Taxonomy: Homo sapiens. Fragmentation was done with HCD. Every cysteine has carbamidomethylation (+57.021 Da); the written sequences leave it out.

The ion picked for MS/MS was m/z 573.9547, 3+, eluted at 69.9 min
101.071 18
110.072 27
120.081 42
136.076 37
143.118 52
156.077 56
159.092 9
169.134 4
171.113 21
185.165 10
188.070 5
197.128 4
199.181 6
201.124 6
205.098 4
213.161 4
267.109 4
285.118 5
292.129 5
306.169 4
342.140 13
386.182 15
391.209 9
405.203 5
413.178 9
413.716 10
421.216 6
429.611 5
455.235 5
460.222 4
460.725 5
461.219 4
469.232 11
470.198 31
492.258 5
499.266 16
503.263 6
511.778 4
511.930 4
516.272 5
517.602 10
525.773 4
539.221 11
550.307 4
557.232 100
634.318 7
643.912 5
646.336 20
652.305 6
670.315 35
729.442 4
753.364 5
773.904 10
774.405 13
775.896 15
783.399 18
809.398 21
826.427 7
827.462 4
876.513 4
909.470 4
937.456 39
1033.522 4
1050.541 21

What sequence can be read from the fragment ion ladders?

The neutral mass calculated from the precursor m/z 573.9547 and charge 3+ is 1718.842 Da.

In the y series, reading runs from the C-terminus and begins at water plus a proton (19.018):
y1 156.077: +137.059 = H
y2 285.118: +129.041 = E
y3 342.140: +57.022 = G
y4 413.178: +71.038 = A
y5 470.198: +57.020 = G
y6 557.232: +87.034 = S
y7 670.315: +113.083 = L/I
y8 783.399: +113.084 = L/I
Intact peptide (MH+) less the final y ion: 936.45 = a stretch that the mass alone does not identify

b series from the N-terminal end, starting value H+ (1.007):
b ion 386.182: +385.175 = a stretch that the mass alone does not identify
b ion 499.266: +113.084 = L/I
b ion 646.336: +147.070 = F
b ion 809.398: +163.062 = Y
b ion 937.456: +128.058 = Q
b ion 1050.541: +113.085 = L/I

Result: (385.175 Da)LFYQLLSGAGEH, incomplete where a mass is shown. Each L may be isoleucine.

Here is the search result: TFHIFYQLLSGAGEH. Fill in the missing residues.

385.175 Da is TFH, whose residues add up to 385.175.
Its calculated mass is 1718.842 Da, and the precursor gives 1718.842.

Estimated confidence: confident
What each peak is: {"156.077": "y1", "285.118": "y2", "342.140": "y3", "413.178": "y4", "470.198": "y5", "557.232": "y6", "670.315": "y7", "783.399": "y8", "386.182": "b3", "499.266": "b4", "646.336": "b5", "809.398": "b6", "405.203": "b6(2+)", "937.456": "b7", "469.232": "b7(2+)", "1050.541": "b8", "525.773": "b8(2+)", "267.109": "y2-H2O", "539.221": "y6-H2O", "652.305": "y7-H2O", "460.222": "b7-H2O(2+)", "1033.522": "b8-NH3", "201.124": "LS internal", "292.129": "YQ internal", "101.071": "immonium Q", "110.072": "immonium H", "120.081": "immonium F", "136.076": "immonium Y"}